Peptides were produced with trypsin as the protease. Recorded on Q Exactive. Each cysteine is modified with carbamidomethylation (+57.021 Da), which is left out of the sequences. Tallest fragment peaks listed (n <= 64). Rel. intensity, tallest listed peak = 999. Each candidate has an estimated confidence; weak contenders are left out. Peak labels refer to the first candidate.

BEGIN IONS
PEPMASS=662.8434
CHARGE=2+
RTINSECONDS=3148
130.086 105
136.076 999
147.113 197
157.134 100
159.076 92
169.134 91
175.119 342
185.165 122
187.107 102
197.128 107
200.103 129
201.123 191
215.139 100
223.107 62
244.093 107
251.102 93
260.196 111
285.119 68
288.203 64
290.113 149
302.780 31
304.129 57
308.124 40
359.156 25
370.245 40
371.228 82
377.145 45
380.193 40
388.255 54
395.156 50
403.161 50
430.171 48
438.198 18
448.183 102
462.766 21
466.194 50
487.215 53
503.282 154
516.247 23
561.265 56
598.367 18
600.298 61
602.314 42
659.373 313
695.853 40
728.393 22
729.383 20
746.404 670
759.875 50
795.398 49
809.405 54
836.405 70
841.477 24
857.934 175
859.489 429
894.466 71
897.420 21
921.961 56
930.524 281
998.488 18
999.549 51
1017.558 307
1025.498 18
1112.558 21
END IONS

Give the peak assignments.
130.086 y1-NH3, 136.076 imm Y, 147.113 y1, 159.076 int(SA), 201.123 int(LS), 223.107 int(SY-CO), 244.093 int(DQ), 251.102 int(SY), 260.196 y2, 290.113 b3-H2O, 308.124 b3, 359.156 int(SGVD), 370.245 y3-H2O, 371.228 y3-NH3, 377.145 b4-H2O, 388.255 y3, 395.156 b4, 438.198 a5, 448.183 b5-H2O, 466.194 b5, 503.282 y4, 561.265 b6-H2O, 659.373 y6, 728.393 y7-H2O, 729.383 y7-NH3, 746.404 y7, 841.477 y8-H2O, 859.489 y8, 930.524 y9, 999.549 y10-H2O, 1017.558 y10

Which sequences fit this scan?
{"GSYSALSGVDQLK": 0.99}

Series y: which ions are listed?
y1, y2, y3, y4, y6, y7, y8, y9 and y10.

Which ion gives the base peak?
The ion imm Y gives the peak at m/z 136.076; it corresponds to the immonium ion of tyrosine.

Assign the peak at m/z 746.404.
m/z 746.404: y7, the last 7 residues (SGVDQLK), charge 1+.

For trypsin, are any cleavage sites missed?
There are none.